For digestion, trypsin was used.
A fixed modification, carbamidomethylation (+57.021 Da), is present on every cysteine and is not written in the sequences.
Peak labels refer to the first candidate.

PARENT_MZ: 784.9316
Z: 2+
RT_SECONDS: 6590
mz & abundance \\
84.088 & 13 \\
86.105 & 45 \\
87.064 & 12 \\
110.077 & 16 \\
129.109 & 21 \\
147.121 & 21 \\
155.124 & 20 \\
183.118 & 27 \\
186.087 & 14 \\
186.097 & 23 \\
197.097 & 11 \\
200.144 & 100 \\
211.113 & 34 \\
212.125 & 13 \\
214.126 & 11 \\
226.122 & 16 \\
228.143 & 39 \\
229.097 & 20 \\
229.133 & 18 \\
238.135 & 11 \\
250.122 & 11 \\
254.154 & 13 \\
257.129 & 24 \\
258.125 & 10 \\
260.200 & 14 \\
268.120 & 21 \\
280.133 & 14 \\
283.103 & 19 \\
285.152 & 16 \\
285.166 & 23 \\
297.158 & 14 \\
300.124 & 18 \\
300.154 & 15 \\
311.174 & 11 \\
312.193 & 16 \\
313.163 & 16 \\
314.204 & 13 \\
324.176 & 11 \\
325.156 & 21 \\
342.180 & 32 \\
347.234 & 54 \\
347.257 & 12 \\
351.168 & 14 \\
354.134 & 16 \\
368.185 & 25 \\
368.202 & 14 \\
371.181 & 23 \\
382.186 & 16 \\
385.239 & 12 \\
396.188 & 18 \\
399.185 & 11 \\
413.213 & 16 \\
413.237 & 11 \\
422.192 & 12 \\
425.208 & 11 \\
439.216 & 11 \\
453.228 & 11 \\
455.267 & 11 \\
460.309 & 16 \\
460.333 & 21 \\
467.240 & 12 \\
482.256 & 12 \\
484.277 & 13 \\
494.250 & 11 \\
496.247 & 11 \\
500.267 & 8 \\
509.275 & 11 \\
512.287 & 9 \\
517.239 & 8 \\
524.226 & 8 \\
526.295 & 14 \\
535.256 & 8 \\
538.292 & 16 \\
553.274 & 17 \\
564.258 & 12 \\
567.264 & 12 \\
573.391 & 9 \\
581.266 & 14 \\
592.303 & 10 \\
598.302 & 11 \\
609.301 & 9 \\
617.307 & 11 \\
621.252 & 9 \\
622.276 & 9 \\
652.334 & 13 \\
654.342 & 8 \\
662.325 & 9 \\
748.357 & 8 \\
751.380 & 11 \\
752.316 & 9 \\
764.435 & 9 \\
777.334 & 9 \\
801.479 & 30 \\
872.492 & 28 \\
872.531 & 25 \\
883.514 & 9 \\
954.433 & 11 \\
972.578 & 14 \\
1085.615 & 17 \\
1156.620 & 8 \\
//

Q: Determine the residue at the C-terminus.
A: It is lysine (K).

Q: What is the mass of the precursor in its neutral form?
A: From (m/z − 1.00728) × 2 we get 1567.849 Da.

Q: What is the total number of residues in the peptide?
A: Peptide length = 16 residues.

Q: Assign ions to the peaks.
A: [(260.200, "y2"), (347.234, "y3"), (460.309, "y4"), (573.391, "y5"), (801.479, "y7"), (872.531, "y8"), (1085.615, "y10"), (228.143, "b2"), (285.152, "b3"), (342.180, "b4"), (413.213, "b5"), (598.302, "b7"), (211.113, "b2-NH3"), (268.120, "b3-NH3"), (324.176, "b4-H2O"), (325.156, "b4-NH3"), (396.188, "b5-NH3"), (467.240, "b6-NH3"), (581.266, "b7-NH3"), (751.380, "b9-NH3"), (200.144, "a2"), (186.087, "int. GGA"), (257.129, "int. AAN"), (314.204, "int. LIS"), (455.267, "int. NNLI")]

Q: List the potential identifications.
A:
- NLGGAANVANNLISLK, 0.99